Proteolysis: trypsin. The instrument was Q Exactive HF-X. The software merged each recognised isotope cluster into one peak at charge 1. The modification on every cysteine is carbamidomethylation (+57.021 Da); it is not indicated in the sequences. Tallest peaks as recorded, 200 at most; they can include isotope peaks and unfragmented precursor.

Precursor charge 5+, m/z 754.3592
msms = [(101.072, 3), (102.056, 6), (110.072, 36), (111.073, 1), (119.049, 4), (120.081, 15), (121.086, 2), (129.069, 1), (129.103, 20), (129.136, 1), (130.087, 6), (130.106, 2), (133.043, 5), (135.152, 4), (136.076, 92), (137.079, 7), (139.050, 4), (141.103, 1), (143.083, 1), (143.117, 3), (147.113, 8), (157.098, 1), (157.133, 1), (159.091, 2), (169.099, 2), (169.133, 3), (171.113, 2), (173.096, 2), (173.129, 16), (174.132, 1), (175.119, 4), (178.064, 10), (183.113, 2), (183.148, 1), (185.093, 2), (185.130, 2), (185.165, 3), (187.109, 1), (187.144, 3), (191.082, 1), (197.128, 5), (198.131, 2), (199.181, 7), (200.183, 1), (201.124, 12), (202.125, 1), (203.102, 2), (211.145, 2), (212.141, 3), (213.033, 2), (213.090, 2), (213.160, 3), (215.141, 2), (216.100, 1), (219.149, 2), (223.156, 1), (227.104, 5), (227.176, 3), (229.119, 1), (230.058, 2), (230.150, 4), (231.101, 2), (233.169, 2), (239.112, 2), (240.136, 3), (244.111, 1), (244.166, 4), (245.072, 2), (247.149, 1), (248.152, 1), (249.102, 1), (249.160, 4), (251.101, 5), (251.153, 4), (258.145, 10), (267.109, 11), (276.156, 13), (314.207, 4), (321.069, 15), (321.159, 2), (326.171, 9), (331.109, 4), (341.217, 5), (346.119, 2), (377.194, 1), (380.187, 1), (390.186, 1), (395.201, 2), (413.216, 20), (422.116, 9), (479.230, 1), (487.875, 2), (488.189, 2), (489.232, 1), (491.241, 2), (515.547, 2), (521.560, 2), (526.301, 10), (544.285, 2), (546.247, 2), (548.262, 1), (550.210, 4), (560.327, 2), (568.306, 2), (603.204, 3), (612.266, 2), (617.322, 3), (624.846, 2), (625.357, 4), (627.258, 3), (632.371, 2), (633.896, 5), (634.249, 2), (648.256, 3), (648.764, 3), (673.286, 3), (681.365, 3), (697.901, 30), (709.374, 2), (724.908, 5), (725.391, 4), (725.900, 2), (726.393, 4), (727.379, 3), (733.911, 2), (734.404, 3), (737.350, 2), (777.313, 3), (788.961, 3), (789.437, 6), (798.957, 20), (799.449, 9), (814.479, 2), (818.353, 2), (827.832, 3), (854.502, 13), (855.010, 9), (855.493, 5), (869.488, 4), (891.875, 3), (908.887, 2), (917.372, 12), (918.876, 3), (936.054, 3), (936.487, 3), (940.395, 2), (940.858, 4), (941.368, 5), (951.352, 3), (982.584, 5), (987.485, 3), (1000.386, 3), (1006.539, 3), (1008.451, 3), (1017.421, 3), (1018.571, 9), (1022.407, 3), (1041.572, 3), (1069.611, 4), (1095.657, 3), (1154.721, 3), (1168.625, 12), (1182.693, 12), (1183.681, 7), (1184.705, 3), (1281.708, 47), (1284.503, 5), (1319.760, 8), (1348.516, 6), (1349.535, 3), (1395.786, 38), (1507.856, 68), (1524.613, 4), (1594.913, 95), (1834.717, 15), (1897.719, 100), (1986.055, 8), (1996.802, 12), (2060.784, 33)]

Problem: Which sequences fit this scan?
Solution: CCTKPESERM(+15.99)PCTEDYLSLILNRLCVLHEK
How sure: 99%
Lower-ranked matches: none in contention

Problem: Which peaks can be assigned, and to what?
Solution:
- immonium E, 102.056
- immonium H, 110.072
- immonium H+i, 111.073
- y1-H2O, 129.103
- y1-NH3, 130.087
- y1-H2O+i, 130.106
- a1, 133.043
- immonium Y, 136.076
- immonium Y+i, 137.079
- y1, 147.113
- int. LS-CO, 173.129
- int. LS-CO+i, 174.132
- int. LS-H2O, 183.113
- int. VL-CO, 185.165
- int. LI-CO, 199.181
- int. LI-CO+i, 200.183
- int. LS, 201.124
- int. LS+i, 202.125
- int. TK-H2O, 212.141
- int. VL, 213.160
- int. PE, 227.104
- int. LI, 227.176
- int. TK, 230.150
- int. HE-CO, 239.112
- y2-H2O, 258.145
- int. HE, 267.109
- y2, 276.156
- int. LSL, 314.207
- b2, 321.069
- int. ILN, 341.217
- y3-H2O, 395.201
- y3, 413.216
- b3, 422.116
- y4, 526.301
- b4, 550.210
- int. PCTED, 603.204
- b10^2, 648.256
- y11^2, 697.901
- y13-H2O^2, 788.961
- y13-NH3^2, 789.437
- y14^2, 854.502
- y14^2+i, 855.010
- b15-NH3^2, 940.858
- b15-NH3^2+i, 941.368
- y9, 1168.625
- y10, 1281.708
- y13, 1594.913
- b15, 1897.719
- b16, 2060.784

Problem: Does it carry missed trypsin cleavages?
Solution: No cut occurred after R9 and R23, so the count is 2.

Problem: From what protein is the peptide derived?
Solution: Albumin (ALB, P02769, Bos taurus), residues 460 to 489.

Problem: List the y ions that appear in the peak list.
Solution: y1, y2, y3, y4, y9, y10, y11, y13 and y14.

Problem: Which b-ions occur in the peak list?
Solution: b2, b3, b4, b10, b15 and b16.